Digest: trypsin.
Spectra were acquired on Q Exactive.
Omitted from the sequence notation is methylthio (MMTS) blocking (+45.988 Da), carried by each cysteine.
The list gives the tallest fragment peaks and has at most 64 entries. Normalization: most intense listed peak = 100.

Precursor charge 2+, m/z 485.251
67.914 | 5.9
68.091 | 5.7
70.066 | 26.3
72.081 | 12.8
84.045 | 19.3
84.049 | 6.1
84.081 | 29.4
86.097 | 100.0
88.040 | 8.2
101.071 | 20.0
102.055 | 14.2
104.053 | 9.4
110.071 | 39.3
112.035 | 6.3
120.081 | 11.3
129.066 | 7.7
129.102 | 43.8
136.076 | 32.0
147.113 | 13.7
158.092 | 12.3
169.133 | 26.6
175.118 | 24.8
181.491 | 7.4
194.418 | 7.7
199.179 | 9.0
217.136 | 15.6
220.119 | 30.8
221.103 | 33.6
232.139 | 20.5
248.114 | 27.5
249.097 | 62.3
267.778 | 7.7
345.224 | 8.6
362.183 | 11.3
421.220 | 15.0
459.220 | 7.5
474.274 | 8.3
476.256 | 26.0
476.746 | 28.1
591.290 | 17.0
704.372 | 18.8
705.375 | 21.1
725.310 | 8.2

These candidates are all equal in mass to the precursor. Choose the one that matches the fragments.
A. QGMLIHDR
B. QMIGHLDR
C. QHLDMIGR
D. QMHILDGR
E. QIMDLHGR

C fits best. Matched b and y ions stand at 2 for A, 2 for B, 6 for C, 3 for D and 3 for E.

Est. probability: 0.99
Ions assigned:
imm L/I	86.097
b2-NH3	249.097
imm H	110.071
b2-H2O	248.114
y1	175.118
y2	232.139
a1	101.071
imm Q-NH3	84.045
y6	704.372
y5	591.290
y7^2	421.220
y1-NH3	158.092
b3-NH3	362.183
imm M	104.053
y3	345.224
imm D	88.040